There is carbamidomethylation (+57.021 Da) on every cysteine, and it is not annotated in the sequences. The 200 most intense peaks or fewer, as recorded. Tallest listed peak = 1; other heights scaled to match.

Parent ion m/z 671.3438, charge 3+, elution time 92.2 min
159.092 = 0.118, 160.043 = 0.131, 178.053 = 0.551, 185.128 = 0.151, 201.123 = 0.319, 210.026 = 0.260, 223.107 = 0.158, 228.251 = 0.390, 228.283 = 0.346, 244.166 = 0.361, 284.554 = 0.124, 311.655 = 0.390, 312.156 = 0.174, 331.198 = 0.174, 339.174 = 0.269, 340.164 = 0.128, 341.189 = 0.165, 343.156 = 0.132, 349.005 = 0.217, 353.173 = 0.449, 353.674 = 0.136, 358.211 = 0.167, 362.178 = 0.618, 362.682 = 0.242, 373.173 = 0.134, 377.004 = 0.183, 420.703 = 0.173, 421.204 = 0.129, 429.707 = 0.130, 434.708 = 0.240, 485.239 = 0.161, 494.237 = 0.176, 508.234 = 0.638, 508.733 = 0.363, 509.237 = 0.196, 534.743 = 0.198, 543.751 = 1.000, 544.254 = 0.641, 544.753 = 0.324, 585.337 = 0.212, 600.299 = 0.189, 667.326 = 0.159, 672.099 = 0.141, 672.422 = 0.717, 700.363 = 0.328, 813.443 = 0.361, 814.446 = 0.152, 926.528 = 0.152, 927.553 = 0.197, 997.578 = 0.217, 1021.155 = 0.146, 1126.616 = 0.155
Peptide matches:
#1 M(ox)LLE(-h2o)HTYEAIIDAGVNPK	50%
#2 M(ox)LLEHT(-h2o)YEAIIDAGVNPK	20%
#3 M(ox)ILE(-h2o)HTYEAIIDAGVNPK	15%
Measured neutral mass: 2011.010 Da
Assigned peaks, taking the likeliest candidate: 185.128 is AI internal; 244.166 is y2; 311.655 is b5^2; 312.156 is b5^2 M+1; 341.189 is y3-NH3; 353.173 is b6-H2O^2; 353.674 is b6-H2O^2 M+1; 358.211 is y3; 362.178 is b6^2; 362.682 is b6^2 M+1; 434.708 is b7-H2O^2; 485.239 is b4; 508.234 is b8^2; 508.733 is b8^2 M+1; 509.237 is b8^2 M+2; 534.743 is b9-H2O^2; 543.751 is b9^2; 544.254 is b9^2 M+1; 544.753 is b9^2 M+2; 585.337 is y6; 600.299 is b10^2; 700.363 is y7; 813.443 is y8; 814.446 is y8 M+1; 926.528 is y9; 997.578 is y10; 1126.616 is y11

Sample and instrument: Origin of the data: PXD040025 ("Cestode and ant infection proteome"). Derived from Temnothorax nylanderi. Proteins were proteolysed with trypsin. Which instrument and fragmentation? Q Exactive HF and HCD.